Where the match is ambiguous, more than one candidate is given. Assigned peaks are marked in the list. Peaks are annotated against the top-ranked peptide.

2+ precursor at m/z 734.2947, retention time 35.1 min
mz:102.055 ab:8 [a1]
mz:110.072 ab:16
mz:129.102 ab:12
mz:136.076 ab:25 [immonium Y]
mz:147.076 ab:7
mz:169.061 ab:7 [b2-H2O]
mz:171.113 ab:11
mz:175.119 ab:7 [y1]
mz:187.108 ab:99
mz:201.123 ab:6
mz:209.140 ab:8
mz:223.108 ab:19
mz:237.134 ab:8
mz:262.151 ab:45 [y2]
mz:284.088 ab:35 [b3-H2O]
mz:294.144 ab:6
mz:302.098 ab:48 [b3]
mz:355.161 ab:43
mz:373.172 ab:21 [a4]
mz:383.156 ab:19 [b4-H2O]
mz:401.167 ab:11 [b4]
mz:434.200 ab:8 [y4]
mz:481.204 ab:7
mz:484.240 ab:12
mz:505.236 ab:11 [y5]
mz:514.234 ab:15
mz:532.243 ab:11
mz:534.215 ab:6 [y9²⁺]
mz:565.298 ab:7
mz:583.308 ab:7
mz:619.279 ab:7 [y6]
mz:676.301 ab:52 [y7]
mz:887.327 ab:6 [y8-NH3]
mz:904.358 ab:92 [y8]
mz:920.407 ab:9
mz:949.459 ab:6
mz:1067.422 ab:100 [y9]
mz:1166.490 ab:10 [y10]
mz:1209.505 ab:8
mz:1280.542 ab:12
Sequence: EGDVYC[Nethylmaleimide]GNAGDSR
ID confidence: confident, 99%
Mods: N-ethylmaleimide on C6
Precursor error: +1.1 ppm
Matched intensity: 61%
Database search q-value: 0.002
Taxon: Caenorhabditis elegans
Neutral mass: 1466.575 Da

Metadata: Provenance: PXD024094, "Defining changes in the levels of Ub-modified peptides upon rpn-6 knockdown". Sample source (organism): Caenorhabditis elegans. Experimental condition: material: whole worms; genotype: wild type; time: day 5 of adulthood; extract: diGly (K-ε-GG) peptide enrichment; treatment: vector RNAi (control). Proteolytic enzyme: trypsin. Spectra were recorded on Q Exactive HF using HCD fragmentation.